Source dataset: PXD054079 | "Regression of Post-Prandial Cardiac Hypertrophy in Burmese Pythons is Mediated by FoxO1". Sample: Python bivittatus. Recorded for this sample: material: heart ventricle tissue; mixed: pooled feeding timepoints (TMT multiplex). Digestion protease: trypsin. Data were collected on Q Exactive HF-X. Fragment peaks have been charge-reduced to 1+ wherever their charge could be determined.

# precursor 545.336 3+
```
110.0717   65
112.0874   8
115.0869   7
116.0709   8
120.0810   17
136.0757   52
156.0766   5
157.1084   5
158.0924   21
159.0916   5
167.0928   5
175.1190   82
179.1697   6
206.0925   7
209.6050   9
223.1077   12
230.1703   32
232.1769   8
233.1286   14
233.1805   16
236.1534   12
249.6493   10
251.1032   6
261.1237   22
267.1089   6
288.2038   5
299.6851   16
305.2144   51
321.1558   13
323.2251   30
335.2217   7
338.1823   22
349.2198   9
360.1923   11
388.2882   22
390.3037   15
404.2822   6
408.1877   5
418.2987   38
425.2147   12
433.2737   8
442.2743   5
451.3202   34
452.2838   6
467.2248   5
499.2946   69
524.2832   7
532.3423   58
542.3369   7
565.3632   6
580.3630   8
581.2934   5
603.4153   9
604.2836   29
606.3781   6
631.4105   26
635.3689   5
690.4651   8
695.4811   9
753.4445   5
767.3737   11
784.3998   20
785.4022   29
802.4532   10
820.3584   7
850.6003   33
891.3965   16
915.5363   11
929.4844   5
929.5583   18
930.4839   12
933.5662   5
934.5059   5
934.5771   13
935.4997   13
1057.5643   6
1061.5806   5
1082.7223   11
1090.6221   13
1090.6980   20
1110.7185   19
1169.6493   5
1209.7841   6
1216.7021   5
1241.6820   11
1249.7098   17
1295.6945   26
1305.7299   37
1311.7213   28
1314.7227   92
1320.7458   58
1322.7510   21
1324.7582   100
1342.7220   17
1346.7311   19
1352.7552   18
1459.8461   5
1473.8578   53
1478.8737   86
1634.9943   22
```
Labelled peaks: y1 175.1190; y2 338.1823; y3 425.2147; y4 524.2832; y6 784.3998; y7 1216.7021; b1 418.2987; b2 850.6003; b4 1110.7185; b5 1209.7841; y1-H2O 157.1084; y1-NH3 158.0924; y2-NH3 321.1558; y3-NH3 408.1877; y6-NH3 767.3737; a1 390.3037; a4 1082.7223; imm. R-NH3 112.0874; imm. Y 136.0757; intact tag 305.2144
Putative peptide: [TMTpro]-LK[TMTpro]PYVSYR
Assignment confidence: 99%
Also possible: -
Modified residues: a TMTpro tag on the N-terminus and a TMTpro tag on K2
Molecular formula: C65[13C]14H126N14[15N]4O18
Bond coverage: 6 of 7
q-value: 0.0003
Protein: 39S ribosomal protein L41, mitochondrial (MRPL41, A0A9F5IZS2)
Position in protein: 68-75
Organism: Python bivittatus
Observed mass: 1632.986 Da
Stretches of unproven order: P3-Y4